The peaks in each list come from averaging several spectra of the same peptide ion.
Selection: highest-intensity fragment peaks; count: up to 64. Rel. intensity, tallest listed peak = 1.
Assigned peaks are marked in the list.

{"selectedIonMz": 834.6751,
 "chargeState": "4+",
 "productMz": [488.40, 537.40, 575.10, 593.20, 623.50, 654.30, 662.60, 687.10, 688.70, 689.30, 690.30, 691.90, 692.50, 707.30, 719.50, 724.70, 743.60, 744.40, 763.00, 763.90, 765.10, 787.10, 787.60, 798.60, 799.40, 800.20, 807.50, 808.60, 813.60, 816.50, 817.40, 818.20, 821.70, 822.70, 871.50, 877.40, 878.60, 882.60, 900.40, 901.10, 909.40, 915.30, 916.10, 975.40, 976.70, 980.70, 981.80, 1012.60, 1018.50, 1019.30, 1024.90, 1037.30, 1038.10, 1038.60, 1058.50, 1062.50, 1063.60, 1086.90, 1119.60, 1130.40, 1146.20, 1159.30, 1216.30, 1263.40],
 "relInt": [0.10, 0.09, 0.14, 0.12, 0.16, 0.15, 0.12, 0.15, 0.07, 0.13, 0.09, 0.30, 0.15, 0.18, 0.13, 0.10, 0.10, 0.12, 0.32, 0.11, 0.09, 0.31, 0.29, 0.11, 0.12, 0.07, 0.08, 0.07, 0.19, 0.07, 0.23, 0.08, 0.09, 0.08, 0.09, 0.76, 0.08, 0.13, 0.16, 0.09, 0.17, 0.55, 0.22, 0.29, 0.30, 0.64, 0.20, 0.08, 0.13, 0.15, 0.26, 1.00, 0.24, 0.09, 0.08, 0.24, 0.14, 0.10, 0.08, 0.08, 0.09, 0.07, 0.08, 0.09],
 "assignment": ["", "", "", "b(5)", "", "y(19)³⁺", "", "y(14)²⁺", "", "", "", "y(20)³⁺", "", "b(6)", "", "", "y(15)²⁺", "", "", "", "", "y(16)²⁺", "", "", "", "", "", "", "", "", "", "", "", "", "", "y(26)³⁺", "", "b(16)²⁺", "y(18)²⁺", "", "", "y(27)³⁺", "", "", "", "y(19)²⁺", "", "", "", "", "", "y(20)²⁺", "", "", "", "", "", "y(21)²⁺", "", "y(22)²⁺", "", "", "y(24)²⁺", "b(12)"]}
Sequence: TYNTINPTDGSVIC(+57.02)QVSLAQVSDVDKAVAAAK
Est. probability: 90%
Modifications: carbamidomethylation on C14 | Calculated mass: 3334.6715 Da | Share of listed intensity explained: 43% | Source protein: Cytosolic 10-formyltetrahydrofolate dehydrogenase (Aldh1l1, P28037) | Location: 438-469 | Protein's organism: Rattus norvegicus | Order not fixed by the main ion series: T1-I5, P7-T8, D9-G10, Q15-V16, A19-K32

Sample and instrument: Sample: Rattus norvegicus. Ion dissociation was performed by CID. Fragment masses are of low resolution, good to about 0.5 m/z.